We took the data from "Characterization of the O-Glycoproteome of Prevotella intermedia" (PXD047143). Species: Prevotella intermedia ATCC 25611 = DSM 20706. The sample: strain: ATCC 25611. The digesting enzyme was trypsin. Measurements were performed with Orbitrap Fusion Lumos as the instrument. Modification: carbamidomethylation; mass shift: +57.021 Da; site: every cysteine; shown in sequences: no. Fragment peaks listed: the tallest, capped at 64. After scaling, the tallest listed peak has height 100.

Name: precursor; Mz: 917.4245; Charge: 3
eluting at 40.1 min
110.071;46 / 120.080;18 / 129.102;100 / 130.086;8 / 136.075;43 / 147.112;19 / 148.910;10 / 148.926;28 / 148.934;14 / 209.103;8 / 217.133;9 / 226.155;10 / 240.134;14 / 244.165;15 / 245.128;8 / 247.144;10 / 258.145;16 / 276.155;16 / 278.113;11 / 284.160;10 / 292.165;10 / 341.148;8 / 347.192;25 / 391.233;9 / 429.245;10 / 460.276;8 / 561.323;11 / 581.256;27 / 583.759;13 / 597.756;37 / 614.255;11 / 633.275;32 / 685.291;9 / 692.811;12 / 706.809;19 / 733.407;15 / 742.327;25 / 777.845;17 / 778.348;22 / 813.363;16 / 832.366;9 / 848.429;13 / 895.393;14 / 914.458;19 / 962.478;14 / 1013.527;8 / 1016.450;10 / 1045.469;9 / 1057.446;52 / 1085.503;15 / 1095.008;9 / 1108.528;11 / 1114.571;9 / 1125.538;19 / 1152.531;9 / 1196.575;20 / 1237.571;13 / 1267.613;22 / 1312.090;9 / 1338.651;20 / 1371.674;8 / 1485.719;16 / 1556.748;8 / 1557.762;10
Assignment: KYSSDPSEYHAFAAAYNDATTIAEK
Conf.: confident, 99%
Calculated mass: 2749.2508 Da
Mass error: +0.3 ppm
Cleavages seen: 17 of 24
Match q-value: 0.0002
Peak annotations: 147.112 y1, 276.155 y2, 347.192 y3, 460.276 y4, 561.323 y5, 733.407 y7, 848.429 y8, 962.478 y9, 1125.538 y10, 1196.575 y11, 1267.613 y12, 1338.651 y13, 1485.719 y14, 1556.748 y15, 1085.503 y20^2+, 292.165 b2, 581.256 b5, 1057.446 b9, 597.756 b10^2+, 633.275 b11^2+, 706.809 b12^2+, 742.327 b13^2+, 777.845 b14^2+, 813.363 b15^2+, 129.102 y1-H2O, 130.086 y1-NH3, 258.145 y2-H2O, 209.103 internal-HA, 278.113 internal-YN, 614.255 internal-PSEYH, 685.291 internal-PSEYHA, 110.071 immonium H, 120.080 immonium F, 136.075 immonium Y, 778.348 b14^2+ iso1, 1557.762 y15 iso1